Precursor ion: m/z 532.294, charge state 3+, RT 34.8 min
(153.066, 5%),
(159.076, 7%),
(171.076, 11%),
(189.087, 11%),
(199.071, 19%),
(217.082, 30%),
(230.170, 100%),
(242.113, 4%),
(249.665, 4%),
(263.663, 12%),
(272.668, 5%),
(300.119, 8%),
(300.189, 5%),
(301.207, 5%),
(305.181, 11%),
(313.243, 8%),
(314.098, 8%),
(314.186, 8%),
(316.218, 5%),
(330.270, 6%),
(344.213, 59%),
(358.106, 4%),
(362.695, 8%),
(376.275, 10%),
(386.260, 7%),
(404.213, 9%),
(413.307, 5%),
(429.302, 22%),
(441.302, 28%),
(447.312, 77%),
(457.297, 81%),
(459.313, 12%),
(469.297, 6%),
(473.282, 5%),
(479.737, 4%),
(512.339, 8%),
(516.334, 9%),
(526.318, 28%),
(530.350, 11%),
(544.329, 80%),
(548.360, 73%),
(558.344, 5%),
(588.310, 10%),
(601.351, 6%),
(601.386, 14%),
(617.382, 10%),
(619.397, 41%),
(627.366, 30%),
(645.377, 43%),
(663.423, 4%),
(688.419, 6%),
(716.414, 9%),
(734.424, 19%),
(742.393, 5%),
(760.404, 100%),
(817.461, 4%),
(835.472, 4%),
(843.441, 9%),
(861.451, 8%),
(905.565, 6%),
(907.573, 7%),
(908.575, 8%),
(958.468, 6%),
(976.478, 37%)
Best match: [+229.1629]-NLSTDTDATK[+229.1629]A 99%
Modifications: a TMT 6/10/11-plex tag on the N-terminus and a TMT 6/10/11-plex tag on K10 | Molecular formula: C61[13C]8H117N15[15N]2O25 | Explained intensity: 82% | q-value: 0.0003 | Protein match: EG:100G10.7 protein (Spg7, O76867) | Species: Drosophila melanogaster | Neutral mass: 1593.860 Da | Order not shown by the fragments: K10-A11
Annotated peaks: 171.076 = internal ST-H2O, 189.087 = internal ST, 199.071 = internal TD-H2O, 217.082 = internal TD, 230.170 = intact tag, 316.218 = a1, 344.213 = b1, 429.302 = a2, 441.302 = internal TK[+229.1629]-H2O, 447.312 = y2, 457.297 = b2, 459.313 = internal TK[+229.1629], 516.334 = a3, 526.318 = b3-H2O, 530.350 = y3-H2O, 544.329 = b3, 548.360 = y3, 601.386 = y4-H2O, 617.382 = a4, 619.397 = y4, 627.366 = b4-H2O, 645.377 = b4, 716.414 = y5-H2O, 734.424 = y5, 742.393 = b5-H2O, 760.404 = b5, 817.461 = y6-H2O, 835.472 = y6, 843.441 = b6-H2O, 861.451 = b6, 958.468 = b7-H2O, 976.478 = b7

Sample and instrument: Species: Drosophila melanogaster. Peptides were produced with trypsin as the protease. Spectra were acquired by HCD fragmentation; the instrument was Orbitrap Fusion.